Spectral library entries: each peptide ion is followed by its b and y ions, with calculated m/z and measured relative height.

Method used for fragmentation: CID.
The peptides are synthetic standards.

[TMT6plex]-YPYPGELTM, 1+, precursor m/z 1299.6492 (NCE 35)
393.234 150 b1
490.286 50 b2
647.307 979 y6
653.350 709 b3
750.402 10 b4
807.424 70 b5
810.370 70 y7
907.423 999 y8
936.466 679 b6
1049.551 559 b7
1150.598 519 b8

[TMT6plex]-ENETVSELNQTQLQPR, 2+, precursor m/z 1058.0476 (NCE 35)
359.213 120 b1
400.230 50 y3
473.256 160 b2
513.314 80 y4
602.298 480 b3
641.373 120 y5
657.344 20 y11²⁺
703.346 509 b4
742.421 180 y6
757.402 30 y13²⁺
802.414 609 b5
870.479 200 y7
889.446 260 b6
984.522 430 y8
1018.489 559 b7
1097.606 569 y9
1131.573 290 b8
1226.649 240 y10
1245.616 240 b9
1313.681 999 y11
1373.675 150 b10
1412.749 350 y12
1474.722 80 b11
1513.797 400 y13
1602.781 100 b12
1642.839 80 y14
1715.865 100 b13
1756.882 210 y15
1843.923 170 b14
1940.976 70 b15

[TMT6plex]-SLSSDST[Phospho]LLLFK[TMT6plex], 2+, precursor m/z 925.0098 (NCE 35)
317.202 50 b1
376.276 579 y1
430.286 110 b2
517.318 160 b3
522.309 20 y6²⁺
523.344 490 y2
565.825 70 y7²⁺
604.350 60 b4
623.338 10 y8²⁺
636.428 490 y3
666.854 80 y9²⁺
710.370 70 y10²⁺
719.377 779 b5
749.512 440 y4
806.409 170 b6
862.596 999 y5
987.423 80 b7
1043.610 70 y6
1100.507 40 b8
1130.642 340 y7
1213.591 270 b9
1245.669 60 y8
1326.676 180 b10
1332.701 90 y9
1419.733 70 y10
1473.744 210 b11
1532.817 30 y11

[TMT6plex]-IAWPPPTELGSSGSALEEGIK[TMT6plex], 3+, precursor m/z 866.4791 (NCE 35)
343.254 62 b1
376.276 837 y1
414.291 100 b2
489.360 212 y2
494.797 12 y7²⁺
538.313 12 y8²⁺
546.381 375 y3
600.371 999 b3
610.340 37 y10²⁺
675.424 200 y4
682.367 25 y12²⁺
697.423 37 b4
738.909 37 y13²⁺
794.476 25 b5
803.430 62 y14²⁺
804.466 262 y5
853.954 50 y15²⁺
891.529 62 b6
902.481 12 y16²⁺
917.551 237 y6
988.588 100 y7
992.577 25 b7
999.533 50 y18²⁺
1075.620 37 y8
1121.619 137 b8
1128.091 50 y20²⁺
1132.641 62 y9
1234.703 125 b9
1291.725 37 b10
1378.757 37 b11
1465.789 25 b12
1476.811 75 y13
1522.810 12 b13
1680.879 25 b15
1793.964 25 b16

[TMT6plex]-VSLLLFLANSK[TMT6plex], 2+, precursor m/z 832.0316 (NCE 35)
329.239 156 b1
376.276 554 y1
416.271 999 b2
463.308 180 y2
511.316 108 y7²⁺
529.355 951 b3
567.858 24 y8²⁺
577.351 493 y3
624.400 84 y9²⁺
642.439 819 b4
648.388 770 y4
755.523 819 b5
761.472 590 y5
902.591 698 b6
908.540 806 y6
1015.675 470 b7
1021.624 626 y7
1086.712 313 b8
1134.708 325 y8
1200.755 72 b9
1247.792 132 y9
1287.787 193 b10
1334.824 289 y10

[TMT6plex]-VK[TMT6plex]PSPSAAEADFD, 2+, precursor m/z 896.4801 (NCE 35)
329.239 20 b1
527.837 40 b6²⁺
563.355 90 b7²⁺
596.220 80 y5
598.874 70 b8²⁺
663.395 280 b9²⁺
667.257 40 y6
686.497 150 b2
698.914 120 b10²⁺
738.294 20 y7
756.427 999 b11²⁺
783.549 20 b3
825.326 60 y8
829.961 300 b12²⁺
870.581 90 b4
922.379 60 y9
1009.411 10 y10
1054.666 20 b6
1106.464 80 y11
1125.703 40 b7
1196.740 40 b8
1325.783 20 b9
1396.820 10 b10
1463.722 10 y12

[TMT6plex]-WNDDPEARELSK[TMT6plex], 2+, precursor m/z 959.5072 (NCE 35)
376.276 30 y1
416.250 30 b1
463.308 30 y2
466.790 60 y6²⁺
530.292 30 b2
531.311 20 y7²⁺
576.392 30 y3
579.838 300 y8²⁺
637.351 70 y9²⁺
645.319 320 b3
671.815 10 b9²⁺
694.865 10 y10²⁺
705.434 20 y4
760.346 979 b4
771.873 20 b11²⁺
861.536 20 y5
932.573 200 y6
986.442 70 b6
1057.479 10 b7
1158.668 999 y8
1213.580 10 b8
1273.695 180 y9
1342.623 10 b9
1388.722 10 y10
1502.765 20 y11